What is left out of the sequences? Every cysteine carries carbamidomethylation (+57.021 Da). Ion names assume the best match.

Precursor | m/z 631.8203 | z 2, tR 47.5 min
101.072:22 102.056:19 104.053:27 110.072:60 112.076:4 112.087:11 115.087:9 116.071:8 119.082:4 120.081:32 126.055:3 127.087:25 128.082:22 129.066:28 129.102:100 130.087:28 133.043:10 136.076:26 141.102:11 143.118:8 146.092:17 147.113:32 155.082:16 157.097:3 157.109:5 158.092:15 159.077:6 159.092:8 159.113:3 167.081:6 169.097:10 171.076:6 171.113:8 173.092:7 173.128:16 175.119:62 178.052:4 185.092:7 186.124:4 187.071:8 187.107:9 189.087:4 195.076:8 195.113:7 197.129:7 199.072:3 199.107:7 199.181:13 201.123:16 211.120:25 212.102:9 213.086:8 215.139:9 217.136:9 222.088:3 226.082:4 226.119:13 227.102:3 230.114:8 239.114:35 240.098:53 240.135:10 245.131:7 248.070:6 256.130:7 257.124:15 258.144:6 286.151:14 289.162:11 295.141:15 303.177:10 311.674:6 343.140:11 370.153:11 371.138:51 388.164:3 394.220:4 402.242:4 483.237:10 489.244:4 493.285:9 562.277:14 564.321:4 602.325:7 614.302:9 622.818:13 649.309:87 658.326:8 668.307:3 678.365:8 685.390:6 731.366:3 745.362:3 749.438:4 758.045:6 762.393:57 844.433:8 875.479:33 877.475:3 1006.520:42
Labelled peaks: 175.119 = y1 +R, 303.177 = y2 +Q, 402.242 = y3 +V, 562.277 = y4 +C, 649.309 = y5 +S, 762.393 = y6 +I, 875.479 = y7 +L, 1006.520 = y8 +M, 257.124 = b2 +QQ, 388.164 = b3 +M, 157.109 = y1-H2O, 158.092 = y1-NH3, 286.151 = y2-NH3, 745.362 = y6-NH3, 239.114 = b2-H2O, 240.098 = b2-NH3, 370.153 = b3-H2O, 371.138 = b3-NH3, 483.237 = b4-H2O, 101.072 = a1, 622.818 = precursor-H2O++, 104.053 = M immonium, 112.087 = R-NH3 immonium, 133.043 = C(cam) immonium
Hits:
1. QQMLISCVQR	almost certain
Mods: only the fixed ones
Calculated monoisotopic mass: 1261.6271 Da
Mass error: -0.8 ppm
Bond coverage: 8 of 9
From protein: Transcriptional regulator ATRX (ATRX, P46100)
Observed mass: 1261.626 Da

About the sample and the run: The sample comes from Homo sapiens. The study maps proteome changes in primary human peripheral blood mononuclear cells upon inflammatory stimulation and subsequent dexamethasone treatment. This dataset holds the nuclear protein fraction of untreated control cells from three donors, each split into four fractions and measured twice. Experimental condition: material: peripheral blood mononuclear cells; treatment: untreated control; extract: nuclear proteins; method: Q Exactive LC-MS/MS. Protease: trypsin. Fragment ions were generated by HCD.